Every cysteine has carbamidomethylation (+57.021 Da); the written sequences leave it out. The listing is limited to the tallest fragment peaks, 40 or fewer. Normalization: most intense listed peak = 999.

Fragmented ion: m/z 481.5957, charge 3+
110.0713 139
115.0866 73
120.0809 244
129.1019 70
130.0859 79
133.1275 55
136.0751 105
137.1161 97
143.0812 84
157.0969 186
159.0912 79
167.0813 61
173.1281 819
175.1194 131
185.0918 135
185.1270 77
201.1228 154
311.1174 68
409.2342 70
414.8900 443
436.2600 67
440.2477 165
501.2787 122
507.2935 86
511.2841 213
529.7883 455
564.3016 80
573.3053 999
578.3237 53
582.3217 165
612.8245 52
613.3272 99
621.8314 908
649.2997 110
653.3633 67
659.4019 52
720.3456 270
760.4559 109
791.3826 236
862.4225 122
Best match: SLPSGPSPEIFRR (0.99)
Theoretical neutral mass: 1441.7678 Da; Mass error: -1.7 ppm; Intensity explained: 64%; From protein: Tubulin epsilon and delta complex protein 1 (TEDC1, Q86SX3); Residues: 29-41; Neutral mass: 1441.765 Da
Fragment annotation:
ion	m/z
imm(F)	120.0809
internal PS-CO	157.0969
internal PS-H2O	167.0813
a2	173.1281
y1	175.1194
internal PS	185.0918
b2	201.1228
y6^2	409.2342
y11^3	414.8900
y8^2	501.2787
y9^2	529.7883
y10-H2O^2	564.3016
y10^2	573.3053
y11-H2O^2	612.8245
y11^2	621.8314

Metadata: Sample: Homo sapiens. Protease used: trypsin. Fragmented by HCD.